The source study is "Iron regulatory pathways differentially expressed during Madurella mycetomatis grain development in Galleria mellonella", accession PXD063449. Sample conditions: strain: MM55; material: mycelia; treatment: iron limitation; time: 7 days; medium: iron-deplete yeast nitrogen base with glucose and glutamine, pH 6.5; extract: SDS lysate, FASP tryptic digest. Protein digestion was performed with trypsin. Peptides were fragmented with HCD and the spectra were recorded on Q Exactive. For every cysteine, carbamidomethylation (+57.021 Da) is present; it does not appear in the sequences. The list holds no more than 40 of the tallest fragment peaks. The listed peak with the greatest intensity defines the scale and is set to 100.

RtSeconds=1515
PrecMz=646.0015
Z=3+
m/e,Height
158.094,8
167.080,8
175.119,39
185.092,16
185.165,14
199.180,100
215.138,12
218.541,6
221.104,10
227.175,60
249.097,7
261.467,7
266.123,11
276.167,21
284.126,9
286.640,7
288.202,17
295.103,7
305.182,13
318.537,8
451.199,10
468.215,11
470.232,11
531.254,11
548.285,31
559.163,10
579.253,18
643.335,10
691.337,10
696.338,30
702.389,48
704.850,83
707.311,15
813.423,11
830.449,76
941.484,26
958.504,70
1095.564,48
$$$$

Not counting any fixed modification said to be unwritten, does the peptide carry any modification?
Negative.

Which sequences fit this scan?
LLVSDPSEHQQGQQLTR
Confidence in the match: firm

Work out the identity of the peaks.
- 158.094: y1-17
- 167.080: PS-18 internal
- 175.119: y1
- 185.092: PS internal
- 199.180: a2
- 215.138: LT internal
- 227.175: b2
- 266.123: HQ internal
- 276.167: y2
- 548.285: y9^2
- 579.253: PSEHQ internal
- 696.338: y12-17^2
- 702.389: y6
- 704.850: y12^2
- 707.311: PSEHQQ internal
- 813.423: y7-17
- 830.449: y7
- 941.484: y8-17
- 958.504: y8
- 1095.564: y9

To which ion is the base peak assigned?
The ion observed at m/z 199.180 is a2. It represents the first 2 residues (LL), charge 1+, minus CO.

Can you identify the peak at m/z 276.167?
The peak at m/z 276.167 is y2: the last 2 residues (TR), charge 1+.

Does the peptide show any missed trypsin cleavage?
No missed sites.